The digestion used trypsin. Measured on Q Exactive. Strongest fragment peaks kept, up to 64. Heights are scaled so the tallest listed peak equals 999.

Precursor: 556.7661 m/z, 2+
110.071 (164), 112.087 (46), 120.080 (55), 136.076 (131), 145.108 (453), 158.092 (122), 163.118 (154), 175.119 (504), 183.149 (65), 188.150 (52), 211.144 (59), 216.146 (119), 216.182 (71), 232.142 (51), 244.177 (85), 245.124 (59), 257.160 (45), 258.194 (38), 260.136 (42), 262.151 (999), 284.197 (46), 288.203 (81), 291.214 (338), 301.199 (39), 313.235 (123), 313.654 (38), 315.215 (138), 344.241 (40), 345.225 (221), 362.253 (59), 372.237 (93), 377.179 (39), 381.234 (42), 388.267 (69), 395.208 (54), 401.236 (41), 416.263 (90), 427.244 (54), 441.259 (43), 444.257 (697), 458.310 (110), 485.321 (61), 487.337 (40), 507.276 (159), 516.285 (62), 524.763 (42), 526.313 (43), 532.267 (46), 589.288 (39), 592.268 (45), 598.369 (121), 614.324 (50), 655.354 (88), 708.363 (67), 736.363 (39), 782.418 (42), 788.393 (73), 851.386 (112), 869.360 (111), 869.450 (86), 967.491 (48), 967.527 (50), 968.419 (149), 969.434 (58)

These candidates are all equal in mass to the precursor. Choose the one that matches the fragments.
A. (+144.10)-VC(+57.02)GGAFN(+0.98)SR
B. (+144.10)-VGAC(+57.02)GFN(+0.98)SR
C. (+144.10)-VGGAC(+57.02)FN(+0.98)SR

Candidate B, (+144.10)-VGAC(+57.02)GFN(+0.98)SR.

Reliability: 99%
Fragment assignments:
112.087 Imm-R-NH3
120.080 Imm-F
145.108 tag ion
158.092 y1-NH3+
175.119 y1+
216.182 a1+
244.177 b1+
245.124 y2-NH3+
262.151 y2+
301.199 b2+
344.241 a3+
372.237 b3+
377.179 y3+
532.267 b4+
589.288 b5+
708.363 a6+
736.363 b6+
851.386 b7+
869.360 y8+